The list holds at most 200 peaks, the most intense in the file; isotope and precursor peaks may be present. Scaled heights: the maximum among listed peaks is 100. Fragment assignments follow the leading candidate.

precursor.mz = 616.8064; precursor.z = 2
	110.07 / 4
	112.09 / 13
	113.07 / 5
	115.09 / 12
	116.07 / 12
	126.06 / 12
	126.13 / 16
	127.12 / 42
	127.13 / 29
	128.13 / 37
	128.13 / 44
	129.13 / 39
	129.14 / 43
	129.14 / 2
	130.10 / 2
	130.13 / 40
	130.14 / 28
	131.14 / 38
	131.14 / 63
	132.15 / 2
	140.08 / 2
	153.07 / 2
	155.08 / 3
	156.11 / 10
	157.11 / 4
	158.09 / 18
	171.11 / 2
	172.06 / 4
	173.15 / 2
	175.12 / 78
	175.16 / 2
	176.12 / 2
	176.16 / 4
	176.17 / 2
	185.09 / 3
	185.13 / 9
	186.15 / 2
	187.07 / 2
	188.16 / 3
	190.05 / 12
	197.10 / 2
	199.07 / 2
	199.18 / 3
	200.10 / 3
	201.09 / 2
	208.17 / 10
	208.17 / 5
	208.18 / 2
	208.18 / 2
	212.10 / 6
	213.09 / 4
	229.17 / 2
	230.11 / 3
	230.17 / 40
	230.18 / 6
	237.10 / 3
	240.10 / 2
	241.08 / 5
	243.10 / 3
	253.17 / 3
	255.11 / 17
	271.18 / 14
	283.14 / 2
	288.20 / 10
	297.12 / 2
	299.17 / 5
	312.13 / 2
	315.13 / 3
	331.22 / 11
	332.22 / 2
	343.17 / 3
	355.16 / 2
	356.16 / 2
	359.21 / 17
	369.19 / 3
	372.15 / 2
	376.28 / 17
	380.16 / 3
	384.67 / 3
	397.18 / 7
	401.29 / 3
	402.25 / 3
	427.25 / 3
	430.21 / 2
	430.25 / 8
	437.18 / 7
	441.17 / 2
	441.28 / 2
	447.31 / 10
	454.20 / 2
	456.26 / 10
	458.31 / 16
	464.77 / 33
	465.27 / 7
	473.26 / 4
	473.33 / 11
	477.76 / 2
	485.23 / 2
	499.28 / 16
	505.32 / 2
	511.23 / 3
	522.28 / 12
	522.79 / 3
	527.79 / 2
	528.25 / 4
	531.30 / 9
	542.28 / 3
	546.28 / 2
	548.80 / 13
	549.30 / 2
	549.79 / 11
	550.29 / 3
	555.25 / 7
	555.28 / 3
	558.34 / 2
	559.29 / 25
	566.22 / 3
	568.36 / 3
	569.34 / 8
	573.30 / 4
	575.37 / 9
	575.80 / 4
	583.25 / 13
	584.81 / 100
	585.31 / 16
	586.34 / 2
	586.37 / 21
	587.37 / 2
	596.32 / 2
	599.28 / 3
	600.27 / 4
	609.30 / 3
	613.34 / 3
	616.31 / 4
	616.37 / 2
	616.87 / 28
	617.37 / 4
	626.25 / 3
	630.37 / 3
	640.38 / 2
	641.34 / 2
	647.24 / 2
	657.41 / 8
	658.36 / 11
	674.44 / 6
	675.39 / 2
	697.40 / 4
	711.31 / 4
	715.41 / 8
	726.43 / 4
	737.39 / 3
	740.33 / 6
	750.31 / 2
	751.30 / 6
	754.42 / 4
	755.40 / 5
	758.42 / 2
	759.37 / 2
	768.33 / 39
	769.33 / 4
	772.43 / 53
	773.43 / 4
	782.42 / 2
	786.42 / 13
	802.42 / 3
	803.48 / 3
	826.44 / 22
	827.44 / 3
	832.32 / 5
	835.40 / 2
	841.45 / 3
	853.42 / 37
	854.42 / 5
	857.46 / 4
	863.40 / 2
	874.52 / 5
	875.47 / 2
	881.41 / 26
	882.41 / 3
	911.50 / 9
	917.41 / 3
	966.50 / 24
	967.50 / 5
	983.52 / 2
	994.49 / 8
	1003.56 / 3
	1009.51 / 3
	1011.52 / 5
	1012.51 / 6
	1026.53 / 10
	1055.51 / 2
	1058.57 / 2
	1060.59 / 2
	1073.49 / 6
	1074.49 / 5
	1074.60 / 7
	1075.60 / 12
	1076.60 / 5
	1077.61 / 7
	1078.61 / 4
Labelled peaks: 175.12 (y(1)), 288.20 (y(2)), 401.29 (y(3)), 458.31 (y(4)), 586.37 (y(5)), 715.41 (y(6)), 772.43 (y(7)), 464.77 (y(8)++), 522.28 (y(9)++), 190.05 (b(1)), 647.24 (b(5)), 832.32 (b(7)), 157.11 (y(1)-H2O), 158.09 (y(1)-NH3), 271.18 (y(2)-NH3), 441.28 (y(4)-NH3), 569.34 (y(5)-NH3), 697.40 (y(6)-H2O), 754.42 (y(7)-H2O), 755.40 (y(7)-NH3), 911.50 (y(8)-NH3), 456.26 (y(8)-NH3++), 1026.53 (y(9)-NH3), 241.08 (b(2)-CH4SO), 397.18 (b(3)-CH4SO), 454.20 (b(4)-CH4SO), 583.25 (b(5)-CH4SO), 711.31 (b(6)-CH4SO), 768.33 (b(7)-CH4SO), 881.41 (b(8)-CH4SO), 994.49 (b(9)-CH4SO), 584.81 (prec-CH4SO++), 297.12 (internal GEQ-H2O), 299.17 (internal QGL), 315.13 (internal GEQ), 343.17 (internal RGE), 372.15 (internal GEQG), 112.09 (imm(R-NH3)), 126.13 (tag reporter), 127.12 (tag reporter), 127.13 (tag reporter), 128.13 (tag reporter), 128.13 (tag reporter), 129.13 (tag reporter), 129.14 (tag reporter), 129.14 (tag reporter), 130.13 (tag reporter), 130.14 (tag reporter), 131.14 (tag reporter), 131.14 (tag reporter), 132.15 (tag reporter isotope), 176.12 (y(1) isotope), 465.27 (y(8)++ isotope), 522.79 (y(9)++ isotope), 585.31 (prec-CH4SO++ isotope), 587.37 (y(5) isotope), 769.33 (b(7)-CH4SO isotope), 773.43 (y(7) isotope), 882.41 (b(8)-CH4SO isotope)
Call: [+42.0106]-M[+15.9949]DRGEQGLLR, near certain, 99%
Modified residues: acetylation on the N-terminus and oxidation on M1 | Matched intensity: 57% | Cleavages seen: 9 of 9 | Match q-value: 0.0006 | Precursor neutral mass: 1231.598 Da | Stretches of unproven order: none

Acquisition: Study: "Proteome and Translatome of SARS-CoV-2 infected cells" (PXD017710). Organism: Homo sapiens. Sample details: run type: fraction series; material: cells; fraction: 1. For digestion, trypsin was used. Measured on Q Exactive HF (HCD).